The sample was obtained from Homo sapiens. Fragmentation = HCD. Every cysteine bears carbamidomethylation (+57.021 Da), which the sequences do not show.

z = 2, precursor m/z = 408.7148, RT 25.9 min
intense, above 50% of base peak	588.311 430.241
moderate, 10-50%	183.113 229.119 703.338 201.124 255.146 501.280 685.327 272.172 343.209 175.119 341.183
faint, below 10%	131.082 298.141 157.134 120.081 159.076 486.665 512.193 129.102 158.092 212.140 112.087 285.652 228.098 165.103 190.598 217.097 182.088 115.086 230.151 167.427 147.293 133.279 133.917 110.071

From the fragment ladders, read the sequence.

The 2+ precursor ion, m/z 408.7148, has neutral mass 815.415 Da.

y series read C-terminus first; origin at water plus a proton (19.018):
y1 175.119: +156.101 = R
y2 272.172: +97.053 = P
y3 343.209: +71.037 = A
y4 430.241: +87.032 = S
y5 501.280: +71.039 = A
y6 588.311: +87.031 = S
y7 703.338: +115.027 = D
What remains between the final y ion and the whole peptide (MH+)? 113.08 = L/I

The sequence assigned to this spectrum is LDSASAPR, and its computed mass is 815.414 Da. Note that the steps do not separate L from I.

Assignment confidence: secure, 99%
Peak identities: 112.087 (Imm-R-NH3), 131.082 (int SA-CO), 158.092 (y1-NH3), 159.076 (int SA), 175.119 (y1), 201.124 (a2), 229.119 (b2), 255.146 (y2-NH3), 272.172 (y2), 285.652 (y6-H2O++), 298.141 (b3-H2O), 343.209 (y3), 430.241 (y4), 501.280 (y5), 588.311 (y6), 685.327 (y7-H2O), 703.338 (y7)